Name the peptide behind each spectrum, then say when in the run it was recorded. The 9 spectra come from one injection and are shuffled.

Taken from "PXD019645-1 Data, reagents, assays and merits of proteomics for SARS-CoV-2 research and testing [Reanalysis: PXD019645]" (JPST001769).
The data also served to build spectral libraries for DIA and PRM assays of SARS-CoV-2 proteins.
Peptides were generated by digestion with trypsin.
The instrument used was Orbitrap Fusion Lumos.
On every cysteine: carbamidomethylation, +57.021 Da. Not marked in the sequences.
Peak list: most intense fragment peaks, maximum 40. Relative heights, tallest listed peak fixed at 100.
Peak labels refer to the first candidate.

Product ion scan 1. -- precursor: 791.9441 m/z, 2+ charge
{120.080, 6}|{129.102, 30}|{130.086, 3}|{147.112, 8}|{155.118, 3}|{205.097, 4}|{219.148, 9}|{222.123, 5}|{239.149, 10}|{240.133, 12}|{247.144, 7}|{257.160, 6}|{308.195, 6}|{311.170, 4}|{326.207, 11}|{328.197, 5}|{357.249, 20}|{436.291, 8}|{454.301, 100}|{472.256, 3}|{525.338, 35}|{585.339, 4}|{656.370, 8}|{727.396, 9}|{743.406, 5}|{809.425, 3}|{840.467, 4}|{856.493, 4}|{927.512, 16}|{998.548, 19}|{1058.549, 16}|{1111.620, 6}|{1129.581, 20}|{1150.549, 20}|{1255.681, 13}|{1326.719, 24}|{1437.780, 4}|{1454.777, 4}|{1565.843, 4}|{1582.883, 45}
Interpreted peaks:
y(1)-H2O: 129.102
y(1)-NH3: 130.086
y(1): 147.112
b(2)-H2O: 239.149
b(2)-NH3: 240.133
b(2): 257.160
int PPL: 308.195
b(3)-NH3: 311.170
b(3): 328.197
y(3): 357.249
y(4)-H2O: 436.291
y(4): 454.301
b(5): 472.256
y(5): 525.338
b(6): 585.339
b(7): 656.370
y(7): 727.396
b(8): 743.406
b(9): 856.493
y(9): 927.512
y(10): 998.548
b(11): 1058.549
b(12): 1129.581
y(13): 1255.681
y(14): 1326.719
y(15): 1454.777
prec: 1582.883
Rank 1: KQAGSLASLSDAPPLK
Reliability: firm
Retention time: 8.2 min

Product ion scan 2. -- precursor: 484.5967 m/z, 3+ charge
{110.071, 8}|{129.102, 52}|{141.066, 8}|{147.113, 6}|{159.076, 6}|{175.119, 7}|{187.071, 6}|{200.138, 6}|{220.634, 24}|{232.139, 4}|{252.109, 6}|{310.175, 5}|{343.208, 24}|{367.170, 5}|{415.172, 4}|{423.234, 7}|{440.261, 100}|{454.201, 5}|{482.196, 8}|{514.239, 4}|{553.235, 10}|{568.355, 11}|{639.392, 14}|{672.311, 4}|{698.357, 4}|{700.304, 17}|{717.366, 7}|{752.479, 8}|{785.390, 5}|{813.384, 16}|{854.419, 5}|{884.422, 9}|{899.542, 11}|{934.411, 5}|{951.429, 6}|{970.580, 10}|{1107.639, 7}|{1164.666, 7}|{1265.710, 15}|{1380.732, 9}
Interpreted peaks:
imm(H): 110.071
a(2): 159.076
y(1): 175.119
b(2): 187.071
int AK: 200.138
y(4)^2: 220.634
y(3): 343.208
int TGHA: 367.170
y(4)-NH3: 423.234
y(4): 440.261
a(5): 454.201
b(5): 482.196
b(6): 553.235
y(5): 568.355
y(6): 639.392
a(7): 672.311
b(7): 700.304
y(7): 752.479
a(8): 785.390
b(8): 813.384
b(9): 884.422
y(8): 899.542
y(9): 970.580
y(10): 1107.639
y(11): 1164.666
y(12): 1265.710
y(13): 1380.732
Rank 1: ADTGHAFLAKPPAR
Reliability: firm
Retention time: 4.8 min

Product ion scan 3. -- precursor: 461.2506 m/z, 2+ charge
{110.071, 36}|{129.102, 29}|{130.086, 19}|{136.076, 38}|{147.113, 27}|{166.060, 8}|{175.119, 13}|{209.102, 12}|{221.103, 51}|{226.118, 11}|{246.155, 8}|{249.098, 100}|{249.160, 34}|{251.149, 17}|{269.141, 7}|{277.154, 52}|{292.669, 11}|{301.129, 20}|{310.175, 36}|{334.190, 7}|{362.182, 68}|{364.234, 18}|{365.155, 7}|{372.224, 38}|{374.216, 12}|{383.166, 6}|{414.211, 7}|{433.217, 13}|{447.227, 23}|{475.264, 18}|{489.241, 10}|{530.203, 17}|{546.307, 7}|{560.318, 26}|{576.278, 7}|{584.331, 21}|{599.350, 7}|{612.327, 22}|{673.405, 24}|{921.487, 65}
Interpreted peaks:
imm(H): 110.071
y(1)-H2O: 129.102
y(1)-NH3: 130.086
imm(Y): 136.076
y(1): 147.113
a(2): 221.103
b(2): 249.098
int HL: 251.149
int HY: 301.129
y(2): 310.175
a(3): 334.190
b(3): 362.182
int HLL: 364.234
int LHY: 414.211
b(4): 475.264
y(4): 560.318
a(5): 584.331
b(5): 612.327
y(5): 673.405
prec: 921.487
Rank 1: [Gln->pyro-Glu]-QHLLHYK
Reliability: firm
Retention time: 4.9 min

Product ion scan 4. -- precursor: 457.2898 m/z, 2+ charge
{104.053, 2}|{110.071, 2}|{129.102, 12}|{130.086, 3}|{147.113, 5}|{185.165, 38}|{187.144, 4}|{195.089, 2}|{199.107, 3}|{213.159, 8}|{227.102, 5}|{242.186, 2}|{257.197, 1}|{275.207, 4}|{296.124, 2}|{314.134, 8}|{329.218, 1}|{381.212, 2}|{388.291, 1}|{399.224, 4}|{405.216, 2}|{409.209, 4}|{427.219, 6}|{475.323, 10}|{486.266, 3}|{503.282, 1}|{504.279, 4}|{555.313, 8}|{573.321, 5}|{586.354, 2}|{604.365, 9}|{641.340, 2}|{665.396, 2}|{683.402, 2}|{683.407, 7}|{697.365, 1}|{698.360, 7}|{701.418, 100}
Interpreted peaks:
y(1)-H2O: 129.102
y(1)-NH3: 130.086
y(1): 147.113
a(2): 185.165
int PE-CO: 199.107
b(2): 213.159
int PE: 227.102
int LK: 242.186
y(2)-H2O: 257.197
y(2): 275.207
int PES-H2O: 296.124
int PES: 314.134
int SLK: 329.218
y(3): 388.291
int PESL: 427.219
y(4): 475.323
int PESLK: 555.313
y(5)-H2O: 586.354
y(5): 604.365
y(6)-H2O: 683.407
y(6): 701.418
Rank 1: LVPESLKK
Reliability: firm
Retention time: 4.1 min

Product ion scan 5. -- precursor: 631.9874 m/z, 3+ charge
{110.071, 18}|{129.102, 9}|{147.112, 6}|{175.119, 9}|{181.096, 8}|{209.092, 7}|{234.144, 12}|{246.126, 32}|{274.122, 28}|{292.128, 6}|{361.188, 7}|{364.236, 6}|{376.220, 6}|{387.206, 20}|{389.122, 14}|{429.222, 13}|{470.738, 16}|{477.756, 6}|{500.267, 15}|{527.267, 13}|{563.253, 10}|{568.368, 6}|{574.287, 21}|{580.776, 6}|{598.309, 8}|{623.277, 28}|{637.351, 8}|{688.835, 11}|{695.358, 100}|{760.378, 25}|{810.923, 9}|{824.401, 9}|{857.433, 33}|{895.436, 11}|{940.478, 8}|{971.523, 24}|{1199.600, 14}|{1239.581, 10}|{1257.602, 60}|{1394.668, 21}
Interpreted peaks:
imm(H): 110.071
y(1): 175.119
a(2): 246.126
b(2): 274.122
int LLH: 364.236
b(3): 387.206
b(9)^2: 500.267
y(5): 527.267
y(12)^2: 580.776
y(6): 598.309
b(5): 637.351
y(14)-H2O^2: 688.835
y(7): 695.358
y(16)^2: 810.923
y(8): 824.401
y(9): 895.436
b(11): 1199.600
y(13)-H2O: 1239.581
y(13): 1257.602
y(14): 1394.668
Rank 1: CLLLHPAGHAEPAAGSHR
Reliability: firm
Retention time: 5.0 min

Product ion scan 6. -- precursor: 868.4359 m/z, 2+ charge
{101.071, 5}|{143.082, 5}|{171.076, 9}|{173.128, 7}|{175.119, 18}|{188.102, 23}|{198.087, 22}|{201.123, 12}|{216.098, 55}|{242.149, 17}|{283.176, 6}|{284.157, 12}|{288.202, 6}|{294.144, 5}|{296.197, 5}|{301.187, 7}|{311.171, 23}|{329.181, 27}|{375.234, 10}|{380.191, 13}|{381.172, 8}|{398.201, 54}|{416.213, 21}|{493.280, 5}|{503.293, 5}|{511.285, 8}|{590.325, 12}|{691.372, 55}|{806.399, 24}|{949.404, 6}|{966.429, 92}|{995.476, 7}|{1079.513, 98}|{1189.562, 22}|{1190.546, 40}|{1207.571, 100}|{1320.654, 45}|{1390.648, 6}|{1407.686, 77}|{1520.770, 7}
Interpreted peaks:
imm(Q): 101.071
int LS-CO: 173.128
y(1): 175.119
a(2): 188.102
b(2)-H2O: 198.087
int LS: 201.123
b(2): 216.098
int IQ: 242.149
y(2): 288.202
a(3): 301.187
b(3)-H2O: 311.171
b(3): 329.181
y(3): 375.234
b(4)-H2O: 398.201
b(4): 416.213
y(4): 503.293
b(5)-H2O: 511.285
y(5): 590.325
y(6): 691.372
y(7): 806.399
y(8)-NH3: 949.404
y(8): 966.429
y(9): 1079.513
y(10)-H2O: 1189.562
y(10)-NH3: 1190.546
y(10): 1207.571
y(11): 1320.654
y(12)-NH3: 1390.648
y(12): 1407.686
y(13): 1520.770
Rank 1: NTLSIQLCDTSQSLR
Reliability: firm
Retention time: 10.9 min

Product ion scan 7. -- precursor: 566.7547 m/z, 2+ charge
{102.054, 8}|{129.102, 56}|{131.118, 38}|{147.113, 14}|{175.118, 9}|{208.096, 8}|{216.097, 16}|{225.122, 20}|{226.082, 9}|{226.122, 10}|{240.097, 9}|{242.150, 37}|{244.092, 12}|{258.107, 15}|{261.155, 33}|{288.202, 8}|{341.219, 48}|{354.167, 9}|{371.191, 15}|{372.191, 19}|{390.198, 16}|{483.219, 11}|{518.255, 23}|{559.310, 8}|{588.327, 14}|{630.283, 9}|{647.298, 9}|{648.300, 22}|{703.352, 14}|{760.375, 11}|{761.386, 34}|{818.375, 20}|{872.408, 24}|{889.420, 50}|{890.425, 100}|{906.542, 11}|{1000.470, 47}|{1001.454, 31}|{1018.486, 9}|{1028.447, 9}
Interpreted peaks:
imm(E): 102.054
y(1): 175.118
a(2): 216.097
b(2)-H2O: 226.082
b(2): 244.092
y(2): 288.202
y(4): 588.327
y(5): 703.352
y(6): 818.375
y(7): 889.420
Rank 1: NEADDYHLR
Reliability: firm
Retention time: 4.4 min

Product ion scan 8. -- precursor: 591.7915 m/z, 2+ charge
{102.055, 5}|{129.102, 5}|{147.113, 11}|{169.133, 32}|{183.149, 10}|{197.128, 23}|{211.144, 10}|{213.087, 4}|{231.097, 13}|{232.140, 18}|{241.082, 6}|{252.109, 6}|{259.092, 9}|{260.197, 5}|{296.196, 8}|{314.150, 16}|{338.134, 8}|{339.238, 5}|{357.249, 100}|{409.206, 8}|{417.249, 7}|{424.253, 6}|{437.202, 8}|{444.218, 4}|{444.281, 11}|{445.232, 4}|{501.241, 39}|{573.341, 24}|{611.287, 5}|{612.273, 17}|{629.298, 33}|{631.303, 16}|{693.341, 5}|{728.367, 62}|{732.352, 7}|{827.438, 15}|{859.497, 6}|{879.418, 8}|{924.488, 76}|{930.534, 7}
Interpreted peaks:
a(1): 102.055
int PV-CO: 169.133
int PV: 197.128
int PD: 213.087
a(2): 231.097
y(2): 232.140
b(2)-H2O: 241.082
b(2): 259.092
int PVV: 296.196
b(3)-H2O: 338.134
int PVVQ: 424.253
b(4)-H2O: 437.202
y(4): 444.218
y(5): 501.241
y(6)-H2O: 611.287
y(6)-NH3: 612.273
y(6): 629.298
y(7): 728.367
y(8): 827.438
y(9): 924.488
Rank 1: EEPVVQGPDGR
Reliability: firm
Retention time: 5.4 min

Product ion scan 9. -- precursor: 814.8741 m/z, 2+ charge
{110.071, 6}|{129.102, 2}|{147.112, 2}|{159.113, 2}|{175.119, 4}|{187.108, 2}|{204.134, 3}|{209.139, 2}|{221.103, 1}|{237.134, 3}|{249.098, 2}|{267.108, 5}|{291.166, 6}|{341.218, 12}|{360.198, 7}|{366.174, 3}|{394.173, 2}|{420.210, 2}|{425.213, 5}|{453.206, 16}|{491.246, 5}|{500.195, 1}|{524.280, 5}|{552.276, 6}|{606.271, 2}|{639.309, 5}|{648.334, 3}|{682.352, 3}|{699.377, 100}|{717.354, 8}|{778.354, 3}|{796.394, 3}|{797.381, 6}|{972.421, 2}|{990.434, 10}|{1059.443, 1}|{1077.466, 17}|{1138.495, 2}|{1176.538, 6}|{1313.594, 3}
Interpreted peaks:
imm(H): 110.071
y(1)-H2O: 129.102
y(1): 147.112
a(2): 159.113
b(2): 187.108
y(2): 204.134
y(3): 291.166
int VEH: 366.174
y(4): 420.210
a(4): 425.213
b(4): 453.206
y(5): 491.246
int PDTAD: 500.195
a(5): 524.280
b(5): 552.276
y(6): 606.271
b(6): 639.309
y(8): 778.354
y(10)-H2O: 972.421
y(10): 990.434
y(11): 1077.466
b(11): 1138.495
y(12): 1176.538
y(13): 1313.594
Rank 1: SVEHVSPDTADAESGK
Reliability: firm
Retention time: 4.0 min